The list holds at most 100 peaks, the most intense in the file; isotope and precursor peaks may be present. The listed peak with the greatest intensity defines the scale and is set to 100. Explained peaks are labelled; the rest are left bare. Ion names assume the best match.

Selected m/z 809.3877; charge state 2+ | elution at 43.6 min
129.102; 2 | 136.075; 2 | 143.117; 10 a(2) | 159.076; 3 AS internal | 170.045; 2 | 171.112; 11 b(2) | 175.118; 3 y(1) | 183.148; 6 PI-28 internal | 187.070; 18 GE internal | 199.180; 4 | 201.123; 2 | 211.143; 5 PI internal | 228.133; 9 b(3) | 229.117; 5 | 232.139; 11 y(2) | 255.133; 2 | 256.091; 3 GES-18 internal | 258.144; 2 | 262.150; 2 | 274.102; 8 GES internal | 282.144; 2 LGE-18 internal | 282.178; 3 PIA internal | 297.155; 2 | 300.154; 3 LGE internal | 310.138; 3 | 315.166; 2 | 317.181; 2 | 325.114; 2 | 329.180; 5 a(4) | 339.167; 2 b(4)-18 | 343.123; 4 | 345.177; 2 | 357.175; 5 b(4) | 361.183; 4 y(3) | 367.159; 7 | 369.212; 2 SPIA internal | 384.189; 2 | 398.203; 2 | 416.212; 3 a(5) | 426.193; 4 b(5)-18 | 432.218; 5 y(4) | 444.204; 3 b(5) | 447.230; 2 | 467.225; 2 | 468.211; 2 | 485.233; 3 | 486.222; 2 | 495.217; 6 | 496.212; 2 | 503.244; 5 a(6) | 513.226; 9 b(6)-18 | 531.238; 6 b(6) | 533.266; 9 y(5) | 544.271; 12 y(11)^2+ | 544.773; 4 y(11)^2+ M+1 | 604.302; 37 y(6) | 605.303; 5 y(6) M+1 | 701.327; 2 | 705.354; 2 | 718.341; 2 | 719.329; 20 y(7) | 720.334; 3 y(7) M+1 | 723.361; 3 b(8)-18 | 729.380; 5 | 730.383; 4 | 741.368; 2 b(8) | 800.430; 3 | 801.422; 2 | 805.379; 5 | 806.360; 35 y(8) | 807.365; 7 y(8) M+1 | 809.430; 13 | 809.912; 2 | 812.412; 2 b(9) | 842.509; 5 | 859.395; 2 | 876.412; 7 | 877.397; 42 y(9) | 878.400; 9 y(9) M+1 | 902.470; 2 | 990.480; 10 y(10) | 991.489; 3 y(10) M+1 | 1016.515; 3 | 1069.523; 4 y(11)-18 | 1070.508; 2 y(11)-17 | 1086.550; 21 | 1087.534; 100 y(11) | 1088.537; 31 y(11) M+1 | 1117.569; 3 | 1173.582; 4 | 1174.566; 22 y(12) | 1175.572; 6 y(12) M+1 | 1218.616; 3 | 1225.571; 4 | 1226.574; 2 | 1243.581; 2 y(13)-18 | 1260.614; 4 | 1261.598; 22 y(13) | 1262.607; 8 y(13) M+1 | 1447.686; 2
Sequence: GLGESSPIASN(deam)ATAEGR
P(correct): 99%
Calculated mass: 1616.7642 Da | Precursor mass error: -2.1 ppm | Intensity explained: 76% | Source protein: Outer membrane protein OmpA (VC_2213, H9L4R9) | Precursor neutral mass: 1616.761 Da | Order taken from the database: G1-L2

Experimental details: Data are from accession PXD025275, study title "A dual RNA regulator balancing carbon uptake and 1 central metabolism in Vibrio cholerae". The sample was prepared from Vibrio cholerae O1 biovar El Tor str. N16961. Anti-FLAG co-immunoprecipitation from mid-log LB cultures; SP3 cleanup, reduction, alkylation, trypsin digestion; nanoLC on Acclaim PepMap C18 (50 cm) coupled to Q Exactive Plus; Proteome Discoverer SequestHT search. Sample conditions: material: cell lysate immunoprecipitate; genotype: wild type with SPA-tagged vcdP over-expression plasmid; treatment: anti-FLAG pull-down; medium: LB; time: mid-log phase. The peptides result from digestion with trypsin. Mass spectrometer Q Exactive Plus, fragmentation HCD.